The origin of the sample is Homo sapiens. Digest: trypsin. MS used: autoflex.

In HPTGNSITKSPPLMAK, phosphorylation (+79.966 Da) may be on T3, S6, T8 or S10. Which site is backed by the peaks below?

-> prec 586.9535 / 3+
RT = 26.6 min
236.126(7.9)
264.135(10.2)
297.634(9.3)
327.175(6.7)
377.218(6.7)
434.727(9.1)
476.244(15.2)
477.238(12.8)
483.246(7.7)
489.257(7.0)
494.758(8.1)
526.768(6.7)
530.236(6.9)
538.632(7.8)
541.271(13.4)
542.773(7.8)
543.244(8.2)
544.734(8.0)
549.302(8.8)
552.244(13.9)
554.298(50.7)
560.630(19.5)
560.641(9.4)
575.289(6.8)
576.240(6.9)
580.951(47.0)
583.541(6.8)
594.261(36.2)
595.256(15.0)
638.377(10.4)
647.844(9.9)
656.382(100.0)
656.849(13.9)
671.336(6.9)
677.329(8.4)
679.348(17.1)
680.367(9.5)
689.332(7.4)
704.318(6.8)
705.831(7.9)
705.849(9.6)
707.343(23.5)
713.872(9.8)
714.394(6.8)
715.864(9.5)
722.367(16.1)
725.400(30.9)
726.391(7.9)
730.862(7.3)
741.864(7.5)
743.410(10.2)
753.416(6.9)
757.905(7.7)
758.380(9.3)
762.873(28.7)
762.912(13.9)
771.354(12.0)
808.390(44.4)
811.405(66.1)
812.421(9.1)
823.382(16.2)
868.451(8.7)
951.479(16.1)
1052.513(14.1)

The assignment to S10 agrees with b8 at 808.390, y7 at 823.382 and y8 at 951.479, while the assignment to T8 does not. Fits S10, not S6: b6 at 594.261, b7 at 707.343 and b8 at 808.390. Checked against b6 at 594.261, b7 at 707.343 and b8 at 808.390: S10 fits, no fit for T3. The peptide is HPTGNSITKS[+79.9663]PPLMAK, with the modification on S10.

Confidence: very strong
Assigned peaks: 656.382 y6 | 823.382 y7 +S[+79.9663] | 951.479 y8 +K | 476.244 y8^2 | 1052.513 y9 +T | 526.768 y9^2 | 762.873 y14^2 | 811.405 y15^2 +P | 541.271 y15^3 | 594.261 b6 | 297.634 b6^2 | 707.343 b7 +I | 808.390 b8 +T | 552.244 b10^2 +KS[+79.9663] | 705.849 b13^2 +PPL | 771.354 b14^2 +M | 725.400 y7-H3PO4 | 689.332 b7-H2O | 543.244 b10-H2O^2 | 656.849 b13-H3PO4^2 | 722.367 b14-H3PO4^2 | 757.905 b15-H3PO4^2 | 679.348 a7 | 554.298 precursor-H3PO4^3 | 580.951 precursor-H2O^3